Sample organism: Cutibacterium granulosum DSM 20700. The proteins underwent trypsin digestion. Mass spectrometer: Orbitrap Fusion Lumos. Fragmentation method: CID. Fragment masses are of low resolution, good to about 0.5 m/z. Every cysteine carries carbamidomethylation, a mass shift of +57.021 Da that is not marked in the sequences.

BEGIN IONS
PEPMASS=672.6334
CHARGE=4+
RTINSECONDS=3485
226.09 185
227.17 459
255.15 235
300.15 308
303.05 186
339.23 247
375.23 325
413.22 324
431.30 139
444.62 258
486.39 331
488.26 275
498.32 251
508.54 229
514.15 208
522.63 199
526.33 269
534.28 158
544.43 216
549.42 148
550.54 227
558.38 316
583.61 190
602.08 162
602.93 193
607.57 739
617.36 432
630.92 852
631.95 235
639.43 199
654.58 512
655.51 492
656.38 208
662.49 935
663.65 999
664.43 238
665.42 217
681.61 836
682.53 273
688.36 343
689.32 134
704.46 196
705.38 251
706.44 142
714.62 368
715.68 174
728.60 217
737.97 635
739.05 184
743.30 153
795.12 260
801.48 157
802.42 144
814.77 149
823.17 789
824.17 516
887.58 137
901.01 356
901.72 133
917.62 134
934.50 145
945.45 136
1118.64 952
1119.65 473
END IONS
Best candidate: KPLPLLPQGVGLITGADSDAQKDVVR (90%)
Molecular formula: C119H203N33O37
Precursor error: +1.0 ppm
Explained intensity: 35%
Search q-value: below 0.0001
Source protein: Exodeoxyribonuclease 7 large subunit (xseA, U1F9F7)
Residues: 137-162
Species: Cutibacterium granulosum
Fragment assignments: [(488.26, "y4"), (630.92, "y12^2"), (681.61, "y13^2"), (737.97, "y14^2"), (823.17, "y16^2"), (901.01, "y18^2"), (226.09, "b2"), (339.23, "b3"), (549.42, "b5"), (662.49, "b6"), (887.58, "b8"), (444.62, "b8^2"), (522.63, "b10^2"), (607.57, "b12^2"), (714.62, "b14^2"), (743.30, "b15^2")]